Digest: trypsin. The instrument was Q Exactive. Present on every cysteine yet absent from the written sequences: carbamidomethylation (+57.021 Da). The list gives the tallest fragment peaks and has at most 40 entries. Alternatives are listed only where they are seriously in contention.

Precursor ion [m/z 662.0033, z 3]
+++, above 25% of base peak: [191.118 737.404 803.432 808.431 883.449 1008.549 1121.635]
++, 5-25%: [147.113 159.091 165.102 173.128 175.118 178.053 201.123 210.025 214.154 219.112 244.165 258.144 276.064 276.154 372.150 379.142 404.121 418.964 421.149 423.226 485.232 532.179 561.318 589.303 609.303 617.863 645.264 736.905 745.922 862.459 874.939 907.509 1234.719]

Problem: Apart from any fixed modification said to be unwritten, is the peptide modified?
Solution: None.

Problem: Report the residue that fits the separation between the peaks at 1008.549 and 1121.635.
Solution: Here the gap is 113.086, a match for leucine or isoleucine (L/I) with its residue mass of 113.084.

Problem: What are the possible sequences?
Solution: AFCDQQLLTVAKWFEK
Posterior probability: 0.99
Could also be: n/a

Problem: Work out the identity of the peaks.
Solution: y1 (147.113), y2 (276.154), y3 (423.226), y4 (609.303), y5 (737.404), y6 (808.431), y7 (907.509), y8 (1008.549), y9 (1121.635), y9^2 (561.318), y10 (1234.719), y10^2 (617.863), y12^2 (745.922), y13^2 (803.432), y14^2 (883.449), y14^3 (589.303), b2 (219.112), b3 (379.142), y2-18 (258.144), y12-18^2 (736.905), y14-17^2 (874.939), a2 (191.118), int. TV-28 (173.128), int. TV (201.123), int. CD (276.064), int. DQQ (372.150), int. CDQ (404.121), int. DQQL (485.232), int. CDQQ (532.179), Imm-W (159.091)